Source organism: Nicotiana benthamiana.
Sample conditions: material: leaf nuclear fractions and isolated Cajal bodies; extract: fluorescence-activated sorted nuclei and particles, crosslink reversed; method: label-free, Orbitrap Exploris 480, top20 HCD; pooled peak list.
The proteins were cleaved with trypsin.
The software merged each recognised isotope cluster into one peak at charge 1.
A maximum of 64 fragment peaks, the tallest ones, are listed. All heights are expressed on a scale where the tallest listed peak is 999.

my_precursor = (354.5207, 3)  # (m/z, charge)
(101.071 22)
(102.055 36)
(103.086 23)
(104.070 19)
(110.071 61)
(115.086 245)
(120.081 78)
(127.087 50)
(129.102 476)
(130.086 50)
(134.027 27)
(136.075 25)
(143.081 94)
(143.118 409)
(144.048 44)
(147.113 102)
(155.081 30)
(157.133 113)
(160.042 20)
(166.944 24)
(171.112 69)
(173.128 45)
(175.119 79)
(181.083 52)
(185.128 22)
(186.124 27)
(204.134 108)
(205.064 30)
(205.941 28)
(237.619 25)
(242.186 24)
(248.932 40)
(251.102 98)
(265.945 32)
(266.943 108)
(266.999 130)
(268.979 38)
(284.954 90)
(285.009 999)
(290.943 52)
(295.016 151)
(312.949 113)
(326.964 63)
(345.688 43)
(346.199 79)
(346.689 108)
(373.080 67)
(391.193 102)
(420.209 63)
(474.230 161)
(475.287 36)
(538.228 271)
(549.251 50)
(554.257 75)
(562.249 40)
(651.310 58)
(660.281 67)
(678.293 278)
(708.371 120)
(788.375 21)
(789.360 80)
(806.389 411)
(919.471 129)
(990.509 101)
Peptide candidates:
1. AAIKEESEGK	0.99
Chemical formula: C44H76N12O18 | Calculated mass: 1060.5401 Da | Error: +0.2 ppm | Share of listed intensity explained: 35% | Backbone bonds with an ion: 8 of 9 | Neutral mass: 1060.540 Da
What each peak is:
imm E 102.055
a2+ 115.086
y1-H2O+ 129.102
y1-NH3+ 130.086
b2+ 143.081
y1+ 147.113
y2-H2O+ 186.124
y2+ 204.134
y4+ 420.209
y5+ 549.251
y6-H2O+ 660.281
y6+ 678.293
y7-H2O+ 788.375
y7-NH3+ 789.360
y7+ 806.389
y8+ 919.471
y9+ 990.509